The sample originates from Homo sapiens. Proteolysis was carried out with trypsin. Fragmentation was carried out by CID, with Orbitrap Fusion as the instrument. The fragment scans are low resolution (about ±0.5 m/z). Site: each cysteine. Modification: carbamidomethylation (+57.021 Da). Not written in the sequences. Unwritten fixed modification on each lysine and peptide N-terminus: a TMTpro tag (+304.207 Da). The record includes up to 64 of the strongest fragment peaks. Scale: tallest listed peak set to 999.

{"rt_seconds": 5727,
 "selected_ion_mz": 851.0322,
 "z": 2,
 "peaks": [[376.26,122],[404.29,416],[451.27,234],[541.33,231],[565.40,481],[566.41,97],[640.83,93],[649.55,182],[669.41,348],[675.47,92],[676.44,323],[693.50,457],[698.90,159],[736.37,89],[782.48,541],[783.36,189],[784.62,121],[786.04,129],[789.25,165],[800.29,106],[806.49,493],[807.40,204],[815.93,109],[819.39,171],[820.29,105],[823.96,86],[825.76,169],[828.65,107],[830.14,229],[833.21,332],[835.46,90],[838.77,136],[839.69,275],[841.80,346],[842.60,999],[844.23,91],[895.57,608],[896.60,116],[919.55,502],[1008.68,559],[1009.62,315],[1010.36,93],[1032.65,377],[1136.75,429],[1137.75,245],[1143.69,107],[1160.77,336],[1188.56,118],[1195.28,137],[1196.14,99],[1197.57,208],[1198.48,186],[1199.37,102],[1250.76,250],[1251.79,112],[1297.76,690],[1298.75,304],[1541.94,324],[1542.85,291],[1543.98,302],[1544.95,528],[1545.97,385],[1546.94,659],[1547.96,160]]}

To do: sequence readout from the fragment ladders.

In neutral form, the 2+ precursor at m/z 851.0322 has a mass of 1700.050 Da.

y-ion series, C-terminus onward, starting at 19.018 (water plus a proton):
y1 451.27: +432.25 = K(+304.21)
y2 565.40: +114.13 = N
y3 693.50: +128.10 = Q
y4 806.49: +112.99 = L/I
y5 919.55: +113.06 = L/I
y6 1032.65: +113.10 = L/I
y7 1160.77: +128.12 = Q
y8 1297.76: +136.99 = H
MH+ minus the last y ion: 403.30 = V with the terminal +304.21

b-ion ladder, read starting at the N-terminus, from a single proton (1.007):
b1 404.29: +403.28 = V with the terminal +304.21
b2 541.33: +137.04 = H
b3 669.41: +128.08 = Q
b4 782.48: +113.07 = L/I
b5 895.57: +113.09 = L/I
b6 1008.68: +113.11 = L/I
b7 1136.75: +128.07 = Q
b8 1250.76: +114.01 = N
The last b ion falls 432.29 short of MH+ minus water, which corresponds to K(+304.21)

The matching sequence is VHQLLLQNK, which has a calculated mass of 1700.059 Da. Telling L from I takes more than these masses.

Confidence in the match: 0.99
Fragment annotation: 376.26 a1, 404.29 b1, 451.27 y1, 541.33 b2, 565.40 y2, 566.41 y2+i, 649.55 y8^2, 669.41 b3, 675.47 y3-H2O, 676.44 y3-NH3, 693.50 y3, 782.48 b4, 783.36 b4+i, 806.49 y4, 807.40 y4+i, 841.80 prec-H2O^2, 895.57 b5, 896.60 b5+i, 919.55 y5, 1008.68 b6, 1009.62 b6+i, 1032.65 y6, 1136.75 b7, 1137.75 b7+i, 1143.69 y7-NH3, 1160.77 y7, 1250.76 b8, 1251.79 b8+i, 1297.76 y8, 1298.75 y8+i